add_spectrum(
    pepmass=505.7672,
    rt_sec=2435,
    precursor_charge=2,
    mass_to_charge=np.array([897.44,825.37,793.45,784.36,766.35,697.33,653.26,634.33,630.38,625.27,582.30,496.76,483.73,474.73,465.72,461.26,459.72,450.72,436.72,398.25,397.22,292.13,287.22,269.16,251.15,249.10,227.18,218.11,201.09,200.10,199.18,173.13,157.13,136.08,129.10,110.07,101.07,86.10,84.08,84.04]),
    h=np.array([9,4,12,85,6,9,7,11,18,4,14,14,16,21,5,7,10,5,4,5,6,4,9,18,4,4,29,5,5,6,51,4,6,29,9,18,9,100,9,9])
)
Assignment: LLSDGQQHL
How sure: 0.99
Other contenders: none in contention
Modifications: none; Formula: C43H71N13O15; Calculated mass: 1009.5193 Da; Precursor mass error: +0.6 ppm; From protein: Centromere-associated protein E (CENPE, Q02224); Measured neutral mass: 1009.520 Da; Order taken from the database: G5-Q6, H8-L9
Matched peaks: 269.16 (y2) | 397.22 (y3) | 582.30 (y5) | 697.33 (y6) | 784.36 (y7) | 897.44 (y8) | 227.18 (b2) | 251.15 (y2-18) | 766.35 (y7-18) | 199.18 (a2) | 496.76 (precursor-18^2) | 84.04 (immonium Q-17) | 86.10 (immonium L/I) | 101.07 (immonium Q) | 110.07 (immonium H)

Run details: Organism: Homo sapiens. Sample details: run type: fraction series; strain: SK-N-MC expressing HLA-A*02:01; material: cells; health: Ewing sarcoma; treatment: interferon gamma; dose: 100 IU/mL; time: 24 h; extract: HLA class I peptides (bb7.2 immunoprecipitation); fraction: 4. The peptides were measured without protease digestion. These are HCD spectra acquired on Orbitrap Fusion.